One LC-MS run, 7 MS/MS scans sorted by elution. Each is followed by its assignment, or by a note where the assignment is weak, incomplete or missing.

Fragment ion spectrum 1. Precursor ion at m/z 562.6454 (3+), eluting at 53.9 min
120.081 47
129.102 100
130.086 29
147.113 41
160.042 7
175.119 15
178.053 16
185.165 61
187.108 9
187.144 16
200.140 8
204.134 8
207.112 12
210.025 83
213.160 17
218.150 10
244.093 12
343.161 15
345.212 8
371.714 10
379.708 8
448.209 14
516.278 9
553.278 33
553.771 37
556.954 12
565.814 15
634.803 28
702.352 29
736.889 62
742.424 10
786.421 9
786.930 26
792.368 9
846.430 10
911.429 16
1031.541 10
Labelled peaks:
| m/z | ion |
|---|---|
| 147.11 | y1 |
| 204.13 | y2 |
| 846.43 | y8 |
| 1031.54 | y10 |
| 516.28 | y10 2+ |
| 565.81 | y11 2+ |
| 736.89 | y14 2+ |
| 786.42 | y15 2+ |
| 213.16 | b2 |
| 129.10 | y1-H2O |
| 130.09 | y1-NH3 |
| 187.11 | y2-NH3 |
| 185.17 | a2 |
| 343.16 | internal VDQ |
| 786.93 | y15 2+ isotope |
Top hit: IVDQVVGKGEEAKQGK isolated at M+1
Estimated probability: 0.90

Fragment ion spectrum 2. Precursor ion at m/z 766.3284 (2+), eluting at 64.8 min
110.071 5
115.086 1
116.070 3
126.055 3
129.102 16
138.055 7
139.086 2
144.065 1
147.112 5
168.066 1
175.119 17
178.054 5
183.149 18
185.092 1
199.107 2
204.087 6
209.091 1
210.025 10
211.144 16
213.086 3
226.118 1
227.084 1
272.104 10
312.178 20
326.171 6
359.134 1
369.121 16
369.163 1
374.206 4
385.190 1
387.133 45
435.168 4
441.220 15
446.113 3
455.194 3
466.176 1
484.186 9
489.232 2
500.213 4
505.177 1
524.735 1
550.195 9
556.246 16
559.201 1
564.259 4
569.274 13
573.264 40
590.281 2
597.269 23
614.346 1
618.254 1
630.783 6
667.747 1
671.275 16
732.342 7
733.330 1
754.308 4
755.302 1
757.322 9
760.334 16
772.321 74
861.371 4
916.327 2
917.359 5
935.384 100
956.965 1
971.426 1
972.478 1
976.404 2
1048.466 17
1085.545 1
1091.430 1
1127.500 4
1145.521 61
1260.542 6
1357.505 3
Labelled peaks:
| m/z | ion |
|---|---|
| 175.12 | y1 |
| 312.18 | y2 |
| 441.22 | y3 |
| 556.25 | y4 |
| 671.28 | y5 |
| 772.32 | y6 |
| 935.38 | y7 |
| 1048.47 | y8 |
| 524.74 | y8 2+ |
| 1145.52 | y9 |
| 573.26 | y9 2+ |
| 1260.54 | y10 |
| 630.78 | y10 2+ |
| 272.10 | b2 |
| 387.13 | b3 |
| 484.19 | b4 |
| 597.27 | b5 |
| 760.33 | b6 |
| 976.40 | b8 |
| 1091.43 | b9 |
| 754.31 | y6-H2O |
| 755.30 | y6-NH3 |
| 1127.50 | y9-H2O |
| 564.26 | y9-H2O 2+ |
| 369.12 | b3-H2O |
| 466.18 | b4-H2O |
| 359.13 | a3 |
| 569.27 | a5 |
| 732.34 | a6 |
| 757.32 | parent-H2O 2+ |
| 183.15 | internal PL-CO |
| 185.09 | internal DP-CO |
| 211.14 | internal PL |
| 213.09 | internal DP |
| 326.17 | internal DPL |
| 374.21 | internal PLY |
| 489.23 | internal DPLY |
| 590.28 | internal PLYTD |
| 110.07 | imm H |
Top hit: C[Pyro-carbamidomethyl]KDPLYTDDEHR
Estimated probability: 0.75

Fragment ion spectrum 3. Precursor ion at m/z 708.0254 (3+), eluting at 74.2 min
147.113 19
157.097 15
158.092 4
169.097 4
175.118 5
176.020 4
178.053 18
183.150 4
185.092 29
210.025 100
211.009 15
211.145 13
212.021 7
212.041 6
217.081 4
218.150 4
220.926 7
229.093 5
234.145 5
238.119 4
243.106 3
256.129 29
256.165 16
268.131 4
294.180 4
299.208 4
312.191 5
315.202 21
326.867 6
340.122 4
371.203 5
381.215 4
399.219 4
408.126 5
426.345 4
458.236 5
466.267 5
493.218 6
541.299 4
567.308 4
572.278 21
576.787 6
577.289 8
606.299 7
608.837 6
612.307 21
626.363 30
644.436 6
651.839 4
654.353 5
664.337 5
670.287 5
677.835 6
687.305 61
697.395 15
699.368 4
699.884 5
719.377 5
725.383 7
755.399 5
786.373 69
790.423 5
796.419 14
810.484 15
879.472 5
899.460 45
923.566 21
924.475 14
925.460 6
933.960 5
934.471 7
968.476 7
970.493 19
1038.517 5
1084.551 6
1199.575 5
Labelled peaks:
| m/z | ion |
|---|---|
| 147.11 | y1 |
| 234.15 | y2 |
| 371.20 | y3 |
| 458.24 | y4 |
| 572.28 | y5 |
| 687.31 | y6 |
| 786.37 | y7 |
| 899.46 | y8 |
| 970.49 | y9 |
| 933.96 | y18 2+ |
| 185.09 | b2 |
| 256.13 | b3 |
| 466.27 | b5 |
| 567.31 | b6 |
| 654.35 | b7 |
| 725.38 | b8 |
| 796.42 | b9 |
| 924.48 | b10 |
| 1038.52 | b11 |
| 670.29 | y6-NH3 |
| 925.46 | y18-NH3 2+ |
| 238.12 | b3-H2O |
| 157.10 | a2 |
| 169.10 | internal PA |
| 183.15 | internal PL-CO |
| 211.15 | internal PL |
| 229.09 | internal NN |
| 294.18 | internal PLT-H2O |
| 312.19 | internal PLT |
| 541.30 | internal PLTSAA |
Top hit: SPAPLTSAAQNNALVN[Deamidated]NSHSK
Estimated probability: 0.95

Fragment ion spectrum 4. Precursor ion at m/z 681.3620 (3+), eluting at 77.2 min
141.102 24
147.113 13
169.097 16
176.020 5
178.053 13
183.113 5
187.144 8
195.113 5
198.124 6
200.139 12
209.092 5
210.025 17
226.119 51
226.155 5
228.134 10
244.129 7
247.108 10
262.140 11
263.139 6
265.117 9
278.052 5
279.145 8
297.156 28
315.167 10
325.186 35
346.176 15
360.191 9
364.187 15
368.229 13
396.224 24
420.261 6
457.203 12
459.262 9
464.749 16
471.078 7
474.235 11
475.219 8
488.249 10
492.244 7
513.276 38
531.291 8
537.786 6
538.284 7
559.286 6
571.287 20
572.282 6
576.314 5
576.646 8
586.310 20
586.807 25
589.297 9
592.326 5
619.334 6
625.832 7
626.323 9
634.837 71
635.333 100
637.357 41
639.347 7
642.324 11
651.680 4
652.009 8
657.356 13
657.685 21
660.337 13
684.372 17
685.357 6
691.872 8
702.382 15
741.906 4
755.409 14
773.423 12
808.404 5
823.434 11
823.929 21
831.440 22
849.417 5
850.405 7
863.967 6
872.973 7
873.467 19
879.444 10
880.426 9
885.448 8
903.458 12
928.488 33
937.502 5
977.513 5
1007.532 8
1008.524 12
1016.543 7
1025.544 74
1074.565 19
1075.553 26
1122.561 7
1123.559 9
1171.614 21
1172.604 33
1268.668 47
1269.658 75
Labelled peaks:
| m/z | ion |
|---|---|
| 147.11 | y1 |
| 262.14 | y2 |
| 849.42 | y7 |
| 977.51 | y8 |
| 1074.57 | y9 |
| 537.79 | y9 2+ |
| 1171.61 | y10 |
| 586.31 | y10 2+ |
| 1268.67 | y11 |
| 634.84 | y11 2+ |
| 741.91 | y13 2+ |
| 823.43 | y14 2+ |
| 872.97 | y15 2+ |
| 657.36 | y17 3+ |
| 169.10 | b2 |
| 297.16 | b3 |
| 396.22 | b4 |
| 559.29 | b5 |
| 660.34 | b6 |
| 773.42 | b7 |
| 244.13 | y2-H2O |
| 625.83 | y11-H2O 2+ |
| 626.32 | y11-NH3 2+ |
| 863.97 | y15-H2O 2+ |
| 928.49 | y16-NH3 2+ |
| 279.15 | b3-H2O |
| 642.32 | b6-H2O |
| 755.41 | b7-H2O |
| 141.10 | a2 |
| 368.23 | a4 |
| 531.29 | a5 |
| 315.17 | internal AKD |
| 325.19 | internal PQV |
| 346.18 | internal VYT-H2O |
| 364.19 | internal VYT |
| 420.26 | internal PPPK |
| 488.25 | internal PQVY |
| 492.24 | internal QVYT |
| 589.30 | internal PQVYT |
| 702.38 | internal PQVYTI |
| 538.28 | y9 2+ isotope |
| 586.81 | y10 2+ isotope |
| 635.33 | y11 2+ isotope |
| 657.69 | y17 3+ isotope |
| 823.93 | y14 2+ isotope |
| 873.47 | y15 2+ isotope |
Top hit: APQVYTIPPPKEQMAKDK isolated at M+1
Estimated probability: 0.40
Alternative assignments: APQVYTIPPPKEQ[Deamidated]MAKDK, probability 0.20

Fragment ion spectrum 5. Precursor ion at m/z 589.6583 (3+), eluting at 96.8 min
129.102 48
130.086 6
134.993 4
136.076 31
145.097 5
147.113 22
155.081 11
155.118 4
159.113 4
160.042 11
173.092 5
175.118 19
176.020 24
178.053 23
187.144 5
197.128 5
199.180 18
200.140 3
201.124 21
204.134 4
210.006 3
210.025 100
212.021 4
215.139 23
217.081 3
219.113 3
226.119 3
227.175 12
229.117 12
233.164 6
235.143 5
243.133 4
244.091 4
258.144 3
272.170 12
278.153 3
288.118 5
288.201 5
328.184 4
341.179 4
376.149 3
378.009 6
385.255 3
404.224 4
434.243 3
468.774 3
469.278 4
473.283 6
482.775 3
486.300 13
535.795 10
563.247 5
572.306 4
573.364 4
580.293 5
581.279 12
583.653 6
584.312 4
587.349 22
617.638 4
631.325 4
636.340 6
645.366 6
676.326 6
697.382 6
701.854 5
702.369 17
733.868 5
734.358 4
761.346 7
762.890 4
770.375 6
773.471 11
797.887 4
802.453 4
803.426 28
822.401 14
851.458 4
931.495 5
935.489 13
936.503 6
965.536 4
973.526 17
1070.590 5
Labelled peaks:
| m/z | ion |
|---|---|
| 175.12 | y1 |
| 272.17 | y2 |
| 385.26 | y3 |
| 486.30 | y4 |
| 587.35 | y5 |
| 702.37 | y6 |
| 803.43 | y7 |
| 973.53 | y9 |
| 1070.59 | y10 |
| 535.80 | y10 2+ |
| 155.12 | b1 |
| 341.18 | b3 |
| 469.28 | b4 |
| 235.14 | b4 2+ |
| 584.31 | b5 |
| 697.38 | b6 |
| 851.46 | b8 |
| 482.78 | b9 2+ |
| 583.65 | parent-H2O 3+ |
Top hit: [Delta:H(2)C(2)]-KGEKDIPGLTDTTIPR
Estimated probability: 0.55

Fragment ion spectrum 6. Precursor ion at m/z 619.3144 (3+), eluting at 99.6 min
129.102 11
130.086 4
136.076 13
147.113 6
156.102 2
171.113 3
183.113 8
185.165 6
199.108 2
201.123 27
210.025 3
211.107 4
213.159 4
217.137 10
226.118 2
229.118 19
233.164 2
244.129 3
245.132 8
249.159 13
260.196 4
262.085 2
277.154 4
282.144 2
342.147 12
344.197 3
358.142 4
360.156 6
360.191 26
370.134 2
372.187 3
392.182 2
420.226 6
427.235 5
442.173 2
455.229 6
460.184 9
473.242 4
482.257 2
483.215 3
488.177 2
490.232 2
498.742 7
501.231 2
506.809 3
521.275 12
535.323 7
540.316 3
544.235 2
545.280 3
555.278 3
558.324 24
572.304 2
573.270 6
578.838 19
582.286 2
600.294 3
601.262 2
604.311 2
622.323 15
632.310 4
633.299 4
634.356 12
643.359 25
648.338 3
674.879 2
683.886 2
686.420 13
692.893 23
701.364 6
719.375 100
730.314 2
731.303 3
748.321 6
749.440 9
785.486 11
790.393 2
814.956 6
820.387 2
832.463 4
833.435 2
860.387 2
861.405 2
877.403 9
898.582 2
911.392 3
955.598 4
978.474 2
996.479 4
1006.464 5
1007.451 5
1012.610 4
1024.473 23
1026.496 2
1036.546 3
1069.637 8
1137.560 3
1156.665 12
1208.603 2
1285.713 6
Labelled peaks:
| m/z | ion |
|---|---|
| 147.11 | y1 |
| 260.20 | y2 |
| 420.23 | y3 |
| 521.28 | y4 |
| 622.32 | y5 |
| 719.38 | y6 |
| 360.19 | y6 2+ |
| 832.46 | y7 |
| 1036.55 | y9 |
| 1208.60 | y11 |
| 790.39 | y14 2+ |
| 277.15 | b2 |
| 392.18 | b3 |
| 648.34 | b5 |
| 820.39 | b7 |
| 877.40 | b8 |
| 1024.47 | b9 |
| 1137.56 | b10 |
| 129.10 | y1-H2O |
| 130.09 | y1-NH3 |
| 604.31 | y5-H2O |
| 701.36 | y6-H2O |
| 860.39 | b8-NH3 |
| 1006.46 | b9-H2O |
| 1007.45 | b9-NH3 |
| 249.16 | a2 |
| 996.48 | a9 |
| 372.19 | internal DKQ |
| 460.18 | internal PTTC[Carbamidomethyl] |
| 573.27 | internal PTTC[Carbamidomethyl]L |
| 136.08 | imm Y |
Top hit: LYDKQGN[Deamidated]GFIPTTC[Carbamidomethyl]LK
Estimated probability: 0.95

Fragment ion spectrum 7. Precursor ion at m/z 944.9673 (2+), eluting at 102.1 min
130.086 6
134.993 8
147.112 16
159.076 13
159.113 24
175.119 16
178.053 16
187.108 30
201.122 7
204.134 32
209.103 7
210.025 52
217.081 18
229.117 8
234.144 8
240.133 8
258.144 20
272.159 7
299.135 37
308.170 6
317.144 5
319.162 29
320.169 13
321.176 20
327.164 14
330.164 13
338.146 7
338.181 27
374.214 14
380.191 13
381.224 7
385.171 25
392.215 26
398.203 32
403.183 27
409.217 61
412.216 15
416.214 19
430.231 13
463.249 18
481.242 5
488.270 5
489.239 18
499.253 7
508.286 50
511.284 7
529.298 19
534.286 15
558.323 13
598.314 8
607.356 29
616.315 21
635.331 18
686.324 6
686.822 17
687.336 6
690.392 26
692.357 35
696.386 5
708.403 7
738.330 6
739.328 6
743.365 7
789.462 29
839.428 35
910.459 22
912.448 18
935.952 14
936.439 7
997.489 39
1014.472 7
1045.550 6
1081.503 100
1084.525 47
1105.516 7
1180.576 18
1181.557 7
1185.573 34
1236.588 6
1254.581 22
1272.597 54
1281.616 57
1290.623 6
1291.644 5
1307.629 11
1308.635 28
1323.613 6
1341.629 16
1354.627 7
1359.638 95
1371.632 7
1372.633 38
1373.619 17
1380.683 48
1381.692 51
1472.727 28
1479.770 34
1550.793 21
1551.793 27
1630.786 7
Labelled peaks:
| m/z | ion |
|---|---|
| 147.11 | y1 |
| 234.14 | y2 |
| 321.18 | y3 |
| 392.22 | y4 |
| 463.25 | y5 |
| 534.29 | y6 |
| 635.33 | y7 |
| 692.36 | y8 |
| 839.43 | y9 |
| 910.46 | y10 |
| 997.49 | y11 |
| 499.25 | y11 2+ |
| 1084.53 | y12 |
| 1185.57 | y13 |
| 1272.60 | y14 |
| 1359.64 | y15 |
| 1472.73 | y16 |
| 1630.79 | y18 |
| 159.08 | b2 |
| 258.14 | b3 |
| 416.21 | b5 |
| 529.30 | b6 |
| 130.09 | y1-NH3 |
| 1254.58 | y14-H2O |
| 1341.63 | y15-H2O |
| 240.13 | b3-H2O |
| 327.16 | b4-H2O |
| 398.20 | b5-H2O |
| 511.28 | b6-H2O |
| 598.31 | b7-H2O |
| 935.95 | parent-NH3 2+ |
| 272.16 | internal SAL |
| 317.14 | internal AASS |
Top hit: SAVSALSSTSSAFGTAAASSK isolated at M+1
Estimated probability: 0.99

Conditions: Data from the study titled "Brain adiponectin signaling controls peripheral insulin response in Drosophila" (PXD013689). The biological source of the sample is Drosophila melanogaster. The sample: material: whole larvae lysate; extract: anti-Myc immunoprecipitation. Proteolytic enzyme: trypsin. Which instrument? Q Exactive.